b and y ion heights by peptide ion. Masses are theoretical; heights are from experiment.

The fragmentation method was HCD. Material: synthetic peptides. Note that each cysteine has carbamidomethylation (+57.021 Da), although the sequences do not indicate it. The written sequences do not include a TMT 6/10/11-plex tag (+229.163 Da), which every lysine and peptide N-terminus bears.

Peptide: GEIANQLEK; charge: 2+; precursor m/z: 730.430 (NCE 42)
<pre>
287.192=21 <b1>
376.276=47 <y1>
416.234=100 <b2>
505.318=25 <y2>
529.318=42 <b3>
600.355=31 <b4>
618.402=18 <y3>
714.398=32 <b5>
746.461=9 <y4>
842.457=31 <b6>
860.504=10 <y5>
931.541=11 <y6>
955.541=10 <b7>
1044.625=4 <y7>
1084.584=7 <b8>
</pre>

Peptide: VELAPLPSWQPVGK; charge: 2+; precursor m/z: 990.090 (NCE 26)
<pre>
329.239=13 <b1>
376.276=7 <y1>
433.297=16 <y2>
458.281=18 <b2>
564.324=4 <y8^2>
571.365=29 <b3>
629.418=49 <y4>
642.402=100 <b4>
669.393=6 <y10^2>
704.911=4 <y11^2>
739.455=5 <b5>
757.477=7 <y5>
761.453=1 <y12^2>
825.974=2 <y13^2>
852.539=36 <b6>
943.556=4 <y6>
1030.588=1 <y7>
1036.624=2 <b8>
1127.641=25 <y8>
1222.703=3 <b9>
1240.725=2 <y9>
1337.778=34 <y10>
1350.762=10 <b10>
1408.815=7 <y11>
1521.899=3 <y12>
1546.883=2 <b12>
1650.942=3 <y13>
</pre>

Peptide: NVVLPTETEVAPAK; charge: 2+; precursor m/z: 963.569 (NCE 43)
<pre>
344.213=79 <b1>
376.276=30 <y1>
443.282=100 <b2>
447.313=6 <y2>
542.350=86 <b3>
544.366=64 <y3>
615.403=25 <y4>
655.434=33 <b4>
714.471=5 <y5>
843.514=2 <y6>
853.534=1 <b6>
944.561=2 <y7>
982.577=1 <b7>
1083.625=1 <b8>
1212.667=2 <b9>
1271.704=4 <y10>
1311.736=1 <b10>
</pre>

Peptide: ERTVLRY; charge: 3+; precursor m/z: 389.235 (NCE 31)
<pre>
182.081=16 <y1>
258.161=47 <b2^2>
308.684=14 <b3^2>
338.182=19 <y2>
358.219=30 <b4^2>
359.213=30 <b1>
404.245=18 <y6^2>
414.761=35 <b5^2>
451.266=100 <y3>
550.335=53 <y4>
651.382=42 <y5>
</pre>

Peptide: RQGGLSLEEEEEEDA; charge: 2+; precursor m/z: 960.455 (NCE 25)
<pre>
205.082=3 <y2>
334.124=1 <y3>
386.271=3 <b1>
463.167=1 <y4>
514.330=2 <b2>
535.811=5 <b8^2>
571.351=2 <b3>
592.210=1 <y5>
600.333=8 <b9^2>
664.854=12 <b10^2>
721.252=2 <y6>
729.375=18 <b11^2>
741.457=3 <b5>
793.897=25 <b12^2>
828.489=2 <b6>
850.295=2 <y7>
858.418=38 <b13^2>
915.931=100 <b14^2>
941.573=2 <b7>
1070.616=5 <b8>
1199.658=3 <b9>
1328.701=3 <b10>
1457.743=2 <b11>
1586.786=2 <b12>
</pre>

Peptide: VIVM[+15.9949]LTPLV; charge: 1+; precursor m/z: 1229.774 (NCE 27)
<pre>
328.223=4 <y3>
329.239=6 <b1>
429.271=2 <y4>
442.323=13 <b2>
541.391=19 <b3>
688.427=18 <b4>
801.511=30 <b5>
901.543=1 <y8>
902.558=100 <b6>
1112.695=12 <b8>
</pre>

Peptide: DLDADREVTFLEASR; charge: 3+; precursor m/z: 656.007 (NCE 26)
<pre>
175.119=12 <y1>
333.188=12 <y3>
345.197=4 <b1>
458.240=12 <b6^2>
522.762=4 <b7^2>
572.296=4 <b8^2>
573.308=50 <b3>
604.325=42 <y10^2>
696.354=4 <b10^2>
697.357=100 <y12^2>
752.896=8 <b11^2>
759.372=21 <b5>
811.413=8 <y14^2>
817.417=33 <b12^2>
823.431=8 <y7>
852.936=8 <b13^2>
896.452=12 <b14^2>
</pre>